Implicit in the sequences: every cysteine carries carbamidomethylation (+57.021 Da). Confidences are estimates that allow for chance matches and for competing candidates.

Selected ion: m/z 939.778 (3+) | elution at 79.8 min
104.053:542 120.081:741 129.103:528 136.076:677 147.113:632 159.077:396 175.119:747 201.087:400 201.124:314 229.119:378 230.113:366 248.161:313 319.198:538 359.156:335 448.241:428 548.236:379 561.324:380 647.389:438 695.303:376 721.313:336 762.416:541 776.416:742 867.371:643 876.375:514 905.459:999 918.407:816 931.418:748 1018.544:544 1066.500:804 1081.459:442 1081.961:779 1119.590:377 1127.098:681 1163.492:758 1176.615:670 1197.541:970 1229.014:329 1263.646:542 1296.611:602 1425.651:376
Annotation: y1 at 147.113; y2 at 248.161; y3 at 319.198; y4 at 448.241; y5 at 561.324; y7 at 776.416; y8 at 905.459; y9 at 1018.544; y10 at 1119.590; y11 at 1176.615; y12 at 1263.646; b5 at 647.389; b6 at 762.416; b9 at 1066.500; b10 at 1197.541; b11 at 1296.611; b12 at 1425.651; y1-18 at 129.103; GT internal at 159.077; EA internal at 201.087; LD-28 internal at 201.124; LD internal at 229.119; immonium M at 104.053; immonium Y at 136.076
Sequences that fit:
  RTYLLDGSCMVEESGTLESQLEATK: 99%
Mods: only the fixed ones
Formula: C117H193N31O45S2
Matched intensity: 59%
Protein match: Spectrin alpha chain, non-erythrocytic 1 (SPTAN1, Q13813)
Position in protein: 2225-2249
Taxon: Homo sapiens
Precursor neutral mass: 2816.312 Da
Stretches of unproven order: R1-L5, G7-C9, S19-Q20

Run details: The sample is from Homo sapiens. The sample: material: kidney tissue; method: LC-MS/MS, Q Exactive HF. Fragmentation | HCD.